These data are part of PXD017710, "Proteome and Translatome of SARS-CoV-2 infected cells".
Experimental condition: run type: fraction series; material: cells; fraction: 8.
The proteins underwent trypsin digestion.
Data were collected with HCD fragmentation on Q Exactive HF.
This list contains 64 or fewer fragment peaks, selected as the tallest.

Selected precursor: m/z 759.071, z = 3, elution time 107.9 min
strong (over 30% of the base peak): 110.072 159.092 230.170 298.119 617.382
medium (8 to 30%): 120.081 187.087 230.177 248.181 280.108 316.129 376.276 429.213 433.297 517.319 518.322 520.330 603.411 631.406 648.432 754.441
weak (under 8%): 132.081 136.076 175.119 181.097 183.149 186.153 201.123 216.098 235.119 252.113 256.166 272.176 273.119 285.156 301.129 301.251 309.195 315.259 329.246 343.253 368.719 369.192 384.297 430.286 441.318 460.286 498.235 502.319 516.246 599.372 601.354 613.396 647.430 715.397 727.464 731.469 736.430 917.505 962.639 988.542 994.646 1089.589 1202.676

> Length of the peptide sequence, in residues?
Residue count: 19.

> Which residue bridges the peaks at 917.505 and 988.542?
It works out to 71.037, which fits alanine (A) (residue mass 71.037).

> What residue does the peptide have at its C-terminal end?
That is lysine (K).

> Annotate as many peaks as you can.
110.072  immonium H
136.076  immonium Y
159.092  immonium W
201.123  int(LS)
216.098  int(SQ)
230.170  tag ion
235.119  int(HP)
256.166  int(GVV)
273.119  int(SQG)
285.156  int(QGV)
298.119  b2-H2O
301.129  int(YH)
309.195  y4++
316.129  b2
368.719  y5-H2O++
376.276  y1
429.213  b3
433.297  y2
498.235  b4-H2O
502.319  y3-H2O
516.246  b4
520.330  y3
599.372  y4-H2O
617.382  y4
736.430  y5-H2O
754.441  y5
917.505  y6
988.542  y7
1089.589  y8
1202.676  y9

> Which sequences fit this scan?
#1 [Acetyl]-SWLSSSQGVVLTAYHPSGK[TMT6plex] (prob. 99%)

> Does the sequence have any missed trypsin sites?
None.